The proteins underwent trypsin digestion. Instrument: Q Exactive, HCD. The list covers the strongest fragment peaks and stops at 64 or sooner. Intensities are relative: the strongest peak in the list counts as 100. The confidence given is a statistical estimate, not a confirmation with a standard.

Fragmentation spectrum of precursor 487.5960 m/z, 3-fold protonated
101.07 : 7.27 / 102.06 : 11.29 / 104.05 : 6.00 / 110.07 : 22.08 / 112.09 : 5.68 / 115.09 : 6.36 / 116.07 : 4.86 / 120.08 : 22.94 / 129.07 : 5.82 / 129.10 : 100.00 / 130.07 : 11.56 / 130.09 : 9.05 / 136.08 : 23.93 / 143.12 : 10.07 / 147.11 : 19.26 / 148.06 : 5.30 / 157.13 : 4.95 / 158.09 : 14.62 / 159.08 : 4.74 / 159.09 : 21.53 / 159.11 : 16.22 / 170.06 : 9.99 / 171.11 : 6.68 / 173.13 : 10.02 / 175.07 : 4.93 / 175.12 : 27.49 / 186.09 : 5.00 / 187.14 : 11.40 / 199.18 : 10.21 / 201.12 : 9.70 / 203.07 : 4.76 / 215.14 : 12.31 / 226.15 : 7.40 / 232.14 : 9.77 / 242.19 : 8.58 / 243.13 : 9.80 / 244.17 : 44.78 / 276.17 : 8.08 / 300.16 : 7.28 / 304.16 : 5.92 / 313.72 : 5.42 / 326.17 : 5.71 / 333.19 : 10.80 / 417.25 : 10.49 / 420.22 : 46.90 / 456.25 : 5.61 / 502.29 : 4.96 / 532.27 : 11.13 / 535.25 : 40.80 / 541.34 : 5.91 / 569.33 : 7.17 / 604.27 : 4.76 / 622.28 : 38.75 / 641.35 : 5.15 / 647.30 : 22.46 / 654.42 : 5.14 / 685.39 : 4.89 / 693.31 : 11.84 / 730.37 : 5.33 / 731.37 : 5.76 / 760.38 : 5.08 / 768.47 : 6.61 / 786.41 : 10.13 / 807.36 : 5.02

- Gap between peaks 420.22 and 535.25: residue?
  Spacing 115.03 -> aspartate (D), residue mass 115.03.

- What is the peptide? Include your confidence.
  LKLEGLNASDSTGR
Est. probability: 98%
Not ruled out: nothing close

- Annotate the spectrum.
  immonium E: 102.06
immonium R-NH3: 112.09
y1-NH3: 158.09
y1: 175.12
y2: 232.14
b2: 242.19
internal-LEG: 300.16
y3: 333.19
y4: 420.22
y5: 535.25
b5: 541.34
y6-H2O: 604.27
y6: 622.28
b6: 654.42
y7: 693.31
b7: 768.47
y8: 807.36

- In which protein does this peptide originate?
  GH06923p (Reps, Q8MQS4), residues 866 to 879.

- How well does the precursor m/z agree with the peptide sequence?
  m/z calculated: 487.5950. Resulting error: +2.1 ppm.